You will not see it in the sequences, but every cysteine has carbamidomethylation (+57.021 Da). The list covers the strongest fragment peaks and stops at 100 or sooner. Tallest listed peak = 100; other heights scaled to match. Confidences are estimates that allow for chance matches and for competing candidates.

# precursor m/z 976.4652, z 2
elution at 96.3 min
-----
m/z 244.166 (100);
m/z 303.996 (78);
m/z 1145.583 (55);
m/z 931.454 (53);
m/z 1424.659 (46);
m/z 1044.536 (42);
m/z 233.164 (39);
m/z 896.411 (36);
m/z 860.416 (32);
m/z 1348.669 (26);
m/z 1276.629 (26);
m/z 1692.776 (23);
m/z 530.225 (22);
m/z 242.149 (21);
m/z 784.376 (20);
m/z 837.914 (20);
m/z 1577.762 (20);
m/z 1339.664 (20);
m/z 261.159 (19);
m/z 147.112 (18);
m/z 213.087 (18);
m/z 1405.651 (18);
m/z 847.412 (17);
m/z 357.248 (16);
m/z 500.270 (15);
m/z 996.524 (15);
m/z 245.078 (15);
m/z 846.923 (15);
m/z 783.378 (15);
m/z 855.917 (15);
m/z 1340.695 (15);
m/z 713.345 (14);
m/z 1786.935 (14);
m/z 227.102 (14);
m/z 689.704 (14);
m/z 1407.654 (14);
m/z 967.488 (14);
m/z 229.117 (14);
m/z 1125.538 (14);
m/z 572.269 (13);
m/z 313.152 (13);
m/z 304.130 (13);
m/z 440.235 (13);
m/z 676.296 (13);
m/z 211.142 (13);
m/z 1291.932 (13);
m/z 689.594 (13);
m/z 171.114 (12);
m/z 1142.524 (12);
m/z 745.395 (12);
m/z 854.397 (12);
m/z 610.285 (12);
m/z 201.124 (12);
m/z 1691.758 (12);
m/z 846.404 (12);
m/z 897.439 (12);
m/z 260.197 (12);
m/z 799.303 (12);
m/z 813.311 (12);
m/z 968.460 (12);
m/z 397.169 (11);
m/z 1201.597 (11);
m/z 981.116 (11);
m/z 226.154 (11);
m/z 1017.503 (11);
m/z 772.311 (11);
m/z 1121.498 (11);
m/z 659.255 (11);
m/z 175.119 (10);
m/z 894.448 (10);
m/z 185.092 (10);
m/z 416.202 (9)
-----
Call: FLDGNEMTLADCN(deam)LLPK
Estimated probability: 95%
Alternatives: none
Calculated mass: 1950.9067 Da
Explained intensity: 34%
Bonds covered: 10 of 16
Protein: Chloride intracellular channel protein 4 (CLIC4, Q9XSA7)
Protein's organism: Bos taurus
Residues the ladder does not order: F1-L2, D3-E6, C12-L14
Peak annotations: 147.112 y1, 226.154 y2-H2O, 233.164 a2, 244.166 y2, 261.159 b2, 357.248 y3, 530.225 b5-NH3, 676.296 b6, 745.395 y6, 860.416 y7, 931.454 y8, 1044.536 y9, 1145.583 y10, 1276.629 y11, 1691.758 y15

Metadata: Organism(s): Bos taurus. Recorded for this sample: material: testes parenchyma. Proteolytic enzyme: trypsin. Fragment spectra were generated by HCD and measured on Q Exactive.